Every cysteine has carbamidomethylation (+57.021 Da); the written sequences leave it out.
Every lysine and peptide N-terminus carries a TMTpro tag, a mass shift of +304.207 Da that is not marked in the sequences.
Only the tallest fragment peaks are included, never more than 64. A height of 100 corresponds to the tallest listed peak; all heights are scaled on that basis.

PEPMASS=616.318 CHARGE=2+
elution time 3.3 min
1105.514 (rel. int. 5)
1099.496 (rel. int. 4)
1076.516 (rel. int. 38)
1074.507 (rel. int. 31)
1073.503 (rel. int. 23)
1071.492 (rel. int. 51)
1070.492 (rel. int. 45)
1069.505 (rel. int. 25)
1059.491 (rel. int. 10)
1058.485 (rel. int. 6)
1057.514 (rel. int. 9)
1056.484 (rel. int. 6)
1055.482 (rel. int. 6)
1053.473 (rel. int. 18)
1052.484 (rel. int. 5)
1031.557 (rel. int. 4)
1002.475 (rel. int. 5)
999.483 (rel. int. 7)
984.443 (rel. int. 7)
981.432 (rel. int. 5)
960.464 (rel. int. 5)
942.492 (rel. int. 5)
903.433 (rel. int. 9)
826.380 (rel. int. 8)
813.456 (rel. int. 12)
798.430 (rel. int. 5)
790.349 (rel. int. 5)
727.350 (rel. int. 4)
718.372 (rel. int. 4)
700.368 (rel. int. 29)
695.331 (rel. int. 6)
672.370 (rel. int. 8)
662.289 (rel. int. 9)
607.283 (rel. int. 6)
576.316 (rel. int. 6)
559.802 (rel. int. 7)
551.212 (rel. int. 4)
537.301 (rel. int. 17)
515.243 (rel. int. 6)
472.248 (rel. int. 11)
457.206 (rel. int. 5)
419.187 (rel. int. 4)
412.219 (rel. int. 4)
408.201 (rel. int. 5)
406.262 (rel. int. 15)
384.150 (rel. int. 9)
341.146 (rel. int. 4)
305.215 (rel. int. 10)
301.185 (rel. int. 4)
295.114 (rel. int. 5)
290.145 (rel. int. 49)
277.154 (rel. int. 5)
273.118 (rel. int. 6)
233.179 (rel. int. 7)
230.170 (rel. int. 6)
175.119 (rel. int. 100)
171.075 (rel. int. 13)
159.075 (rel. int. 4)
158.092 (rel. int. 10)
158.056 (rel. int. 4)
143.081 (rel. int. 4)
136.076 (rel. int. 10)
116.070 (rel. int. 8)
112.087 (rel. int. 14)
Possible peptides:
1. TMYLEDR (prob. 99%)
Cleavages seen: 6 of 6
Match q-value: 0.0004
Observed mass: 1230.621 Da
Order not fixed by the main ion series: none
Fragment matches: y1 175.119 | y2 290.145 | b3 700.368 | b2 537.301 | b1 406.262 | imm(R-NH3) 112.087 | b4 813.456 | intact tag 305.215 | y1-NH3 158.092 | imm(Y) 136.076 | b6 1057.514 | y6 826.380 | a3 672.370 | y4-NH3 515.243 | y2-NH3 273.118 | y5 695.331 | b5 942.492 | y3 419.187

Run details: Sample source (organism): Homo sapiens. Sample details: run type: fraction series; material: spinal cord tissue; extract: high-pH reversed-phase peptide fraction; fraction: 58. Protease for the digest: trypsin. The spectra come from Orbitrap Astral, and fragmentation was by HCD.